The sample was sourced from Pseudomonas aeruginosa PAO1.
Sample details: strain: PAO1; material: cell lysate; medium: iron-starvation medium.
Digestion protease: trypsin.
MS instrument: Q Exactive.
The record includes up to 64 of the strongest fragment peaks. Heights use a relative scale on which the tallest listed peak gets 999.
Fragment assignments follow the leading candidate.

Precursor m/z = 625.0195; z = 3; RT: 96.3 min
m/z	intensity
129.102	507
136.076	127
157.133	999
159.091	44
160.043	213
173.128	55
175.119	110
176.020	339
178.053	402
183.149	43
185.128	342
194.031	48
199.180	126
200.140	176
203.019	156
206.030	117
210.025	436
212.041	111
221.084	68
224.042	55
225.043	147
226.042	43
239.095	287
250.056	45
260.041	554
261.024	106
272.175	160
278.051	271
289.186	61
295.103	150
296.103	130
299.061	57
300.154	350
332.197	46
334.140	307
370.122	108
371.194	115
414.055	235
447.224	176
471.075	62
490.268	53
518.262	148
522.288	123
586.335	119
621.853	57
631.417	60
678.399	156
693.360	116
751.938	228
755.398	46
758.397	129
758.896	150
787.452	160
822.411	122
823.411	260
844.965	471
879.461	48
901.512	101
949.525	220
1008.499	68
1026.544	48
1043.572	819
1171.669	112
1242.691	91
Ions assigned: {"y3": 289.186, "y6": 631.417, "y10": 1043.572, "y10++": 522.288, "y11": 1171.669, "y11++": 586.335, "y12": 1242.691, "y12++": 621.853, "y13++": 678.399, "y14++": 751.938, "y15++": 787.452, "y16++": 844.965, "y17++": 901.512, "b2": 185.128, "b3": 300.154, "b4": 371.194, "b5": 518.262, "y1-H2O": 129.102, "y2-H2O": 200.140, "y10-NH3": 1026.544, "a2": 157.133, "a5": 490.268, "int AFL": 332.197, "int DAF": 334.140, "int IDAF": 447.224}
Top hit: AIDAFLAKPDAETLKAAK (near certain, 99%)
Mods: none | Precursor mass error: +0.5 ppm | Share of listed intensity explained: 49% | Backbone bonds with an ion: 10 of 17 | Organism: Pseudomonas aeruginosa | Observed mass: 1872.037 Da | Order not shown by the fragments: P9-E12, T13-K15, A16-K18